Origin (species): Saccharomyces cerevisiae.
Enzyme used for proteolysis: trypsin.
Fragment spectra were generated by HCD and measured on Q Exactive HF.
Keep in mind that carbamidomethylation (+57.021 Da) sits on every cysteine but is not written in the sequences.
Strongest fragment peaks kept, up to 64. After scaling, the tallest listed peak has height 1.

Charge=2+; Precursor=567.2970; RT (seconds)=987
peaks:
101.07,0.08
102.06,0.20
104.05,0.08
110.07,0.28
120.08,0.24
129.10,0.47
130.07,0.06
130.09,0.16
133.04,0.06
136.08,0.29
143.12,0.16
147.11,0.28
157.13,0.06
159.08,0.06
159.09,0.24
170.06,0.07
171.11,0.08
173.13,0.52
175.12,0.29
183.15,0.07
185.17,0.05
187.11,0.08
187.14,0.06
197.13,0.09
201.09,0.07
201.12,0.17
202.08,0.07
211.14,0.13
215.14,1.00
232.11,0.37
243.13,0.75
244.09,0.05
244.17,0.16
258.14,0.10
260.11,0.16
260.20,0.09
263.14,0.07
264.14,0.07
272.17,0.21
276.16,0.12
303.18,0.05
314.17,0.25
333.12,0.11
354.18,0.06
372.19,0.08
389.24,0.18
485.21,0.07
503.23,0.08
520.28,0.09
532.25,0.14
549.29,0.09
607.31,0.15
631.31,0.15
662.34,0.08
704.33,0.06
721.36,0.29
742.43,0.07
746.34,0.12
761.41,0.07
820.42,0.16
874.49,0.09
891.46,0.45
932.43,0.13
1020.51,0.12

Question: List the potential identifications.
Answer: LEAVNSMIEK
Match probability: 99%

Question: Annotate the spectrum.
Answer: 147.11 y1; 276.16 y2; 389.24 y3; 520.28 y4; 607.31 y5; 721.36 y6; 820.42 y7; 891.46 y8; 1020.51 y9; 243.13 b2; 314.17 b3; 129.10 y1-H2O; 130.09 y1-NH3; 258.14 y2-H2O; 704.33 y6-NH3; 215.14 a2; 333.12 int(NSM); 372.19 int(AVNS); 102.06 immonium E; 104.05 immonium M

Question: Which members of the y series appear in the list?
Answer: y1, y2, y3, y4, y5, y6, y7, y8 and y9.

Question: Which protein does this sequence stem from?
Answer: 26S proteasome regulatory subunit RPN7 (RPN7, Q06103), residues 191 to 200.

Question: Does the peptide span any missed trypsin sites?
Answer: No.